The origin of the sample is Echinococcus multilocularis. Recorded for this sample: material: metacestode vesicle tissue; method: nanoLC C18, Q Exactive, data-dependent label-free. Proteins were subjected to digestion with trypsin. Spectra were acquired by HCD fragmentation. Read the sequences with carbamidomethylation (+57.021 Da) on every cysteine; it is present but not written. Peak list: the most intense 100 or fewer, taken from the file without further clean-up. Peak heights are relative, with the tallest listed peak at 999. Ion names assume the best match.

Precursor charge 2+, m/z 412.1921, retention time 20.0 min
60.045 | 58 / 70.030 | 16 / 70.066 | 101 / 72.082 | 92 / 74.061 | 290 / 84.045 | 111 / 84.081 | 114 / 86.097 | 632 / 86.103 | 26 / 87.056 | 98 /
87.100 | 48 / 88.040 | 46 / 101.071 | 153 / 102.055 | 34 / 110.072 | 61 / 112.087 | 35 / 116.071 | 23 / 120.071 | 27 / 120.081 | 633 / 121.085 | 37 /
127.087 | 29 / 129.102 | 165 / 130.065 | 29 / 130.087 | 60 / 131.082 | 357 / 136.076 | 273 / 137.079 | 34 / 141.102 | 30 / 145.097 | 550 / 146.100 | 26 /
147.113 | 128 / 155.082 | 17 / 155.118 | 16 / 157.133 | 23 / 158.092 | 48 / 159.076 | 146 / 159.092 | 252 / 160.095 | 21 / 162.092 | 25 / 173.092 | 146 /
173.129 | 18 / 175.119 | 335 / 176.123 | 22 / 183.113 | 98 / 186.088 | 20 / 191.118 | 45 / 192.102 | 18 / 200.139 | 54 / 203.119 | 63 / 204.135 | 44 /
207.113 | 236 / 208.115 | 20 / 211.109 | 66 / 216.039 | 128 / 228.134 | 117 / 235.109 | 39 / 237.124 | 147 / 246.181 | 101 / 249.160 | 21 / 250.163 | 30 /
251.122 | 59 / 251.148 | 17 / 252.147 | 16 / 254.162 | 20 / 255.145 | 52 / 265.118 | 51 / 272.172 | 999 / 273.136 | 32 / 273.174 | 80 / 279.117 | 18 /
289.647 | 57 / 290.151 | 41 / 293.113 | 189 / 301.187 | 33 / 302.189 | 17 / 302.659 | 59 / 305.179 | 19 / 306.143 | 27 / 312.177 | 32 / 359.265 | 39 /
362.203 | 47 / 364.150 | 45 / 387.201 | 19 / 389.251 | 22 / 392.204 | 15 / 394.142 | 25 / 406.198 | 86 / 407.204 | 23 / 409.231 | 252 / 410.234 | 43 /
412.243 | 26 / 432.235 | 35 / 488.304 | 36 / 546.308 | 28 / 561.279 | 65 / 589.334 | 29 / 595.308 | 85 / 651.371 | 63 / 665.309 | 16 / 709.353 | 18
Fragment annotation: y1 +R (175.119); y2 +P (272.172); y3 +D (387.201); y5 +FM (665.309); b2 +SA (159.076); b3 +F (306.143); y1-NH3 (158.092); y2-H2O (254.162); y2-NH3 (255.145); a1 (60.045); a2 (131.082); int. FMD (394.142); Imm-P (70.066); Imm-D (88.040); Imm-R-NH3 (112.087); Imm-F (120.081); Imm-F iso1 (121.085); y1 iso1 (176.123); y2 iso1 (273.174)
Putative peptide: SAFMDPR
Assignment confidence: 98%
Elemental formula: C35H54N10O11S
Precursor mass error: +0.3 ppm
Matched intensity: 32%
Backbone bonds with an ion: 5 of 6
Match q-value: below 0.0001
From protein: T-complex protein 1 subunit gamma (EmuJ_000872100, A0A068YCU0)
Protein's organism: Echinococcus multilocularis